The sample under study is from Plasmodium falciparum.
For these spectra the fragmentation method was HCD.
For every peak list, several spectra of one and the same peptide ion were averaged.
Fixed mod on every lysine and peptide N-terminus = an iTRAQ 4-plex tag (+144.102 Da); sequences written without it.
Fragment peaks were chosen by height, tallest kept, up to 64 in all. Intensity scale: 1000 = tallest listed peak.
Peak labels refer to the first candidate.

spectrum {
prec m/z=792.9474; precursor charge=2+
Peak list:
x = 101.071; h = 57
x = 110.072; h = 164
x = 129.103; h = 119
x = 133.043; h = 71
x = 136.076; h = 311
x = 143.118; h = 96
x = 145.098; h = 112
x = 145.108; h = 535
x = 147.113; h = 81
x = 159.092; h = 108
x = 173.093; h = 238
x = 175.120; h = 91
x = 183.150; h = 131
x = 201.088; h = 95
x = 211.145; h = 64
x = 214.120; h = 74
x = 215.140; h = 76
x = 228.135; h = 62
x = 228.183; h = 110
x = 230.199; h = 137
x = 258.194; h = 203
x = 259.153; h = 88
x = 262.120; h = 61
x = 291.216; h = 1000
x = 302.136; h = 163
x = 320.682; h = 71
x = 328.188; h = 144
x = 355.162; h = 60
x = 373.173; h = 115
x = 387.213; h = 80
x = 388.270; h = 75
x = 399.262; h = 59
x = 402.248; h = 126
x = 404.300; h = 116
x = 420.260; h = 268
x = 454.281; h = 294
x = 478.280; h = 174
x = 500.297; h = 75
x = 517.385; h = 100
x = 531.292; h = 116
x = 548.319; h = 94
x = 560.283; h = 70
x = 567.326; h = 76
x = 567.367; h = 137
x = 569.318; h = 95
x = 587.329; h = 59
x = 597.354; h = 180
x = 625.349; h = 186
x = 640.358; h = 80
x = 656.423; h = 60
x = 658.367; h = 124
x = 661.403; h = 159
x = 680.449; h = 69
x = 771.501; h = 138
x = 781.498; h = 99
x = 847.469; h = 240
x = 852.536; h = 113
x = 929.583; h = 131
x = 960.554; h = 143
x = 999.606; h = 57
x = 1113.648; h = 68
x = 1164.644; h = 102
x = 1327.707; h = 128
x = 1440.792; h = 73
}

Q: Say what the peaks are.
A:
mz,ion
291.216,y1
420.260,y2
548.319,y3
661.403,y4
847.469,y6
960.554,y7
1164.644,y9
1327.707,y10
258.194,b1
478.280,b3
625.349,b4
402.248,y2-H2O
531.292,y3-NH3
387.213,y5-NH3(2+)
230.199,a1
597.354,a4
101.071,immonium Q
136.076,immonium Y
145.108,tag ion

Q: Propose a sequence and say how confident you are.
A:
* IYGFLGELQEK - high

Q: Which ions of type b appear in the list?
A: b1, b3 and b4.

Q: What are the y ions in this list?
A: y1, y2, y3, y4, y6, y7, y9 and y10.

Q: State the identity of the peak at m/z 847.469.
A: The annotation at m/z 847.469 is y6, which stands for the last 6 residues (GELQEK), charge 1+.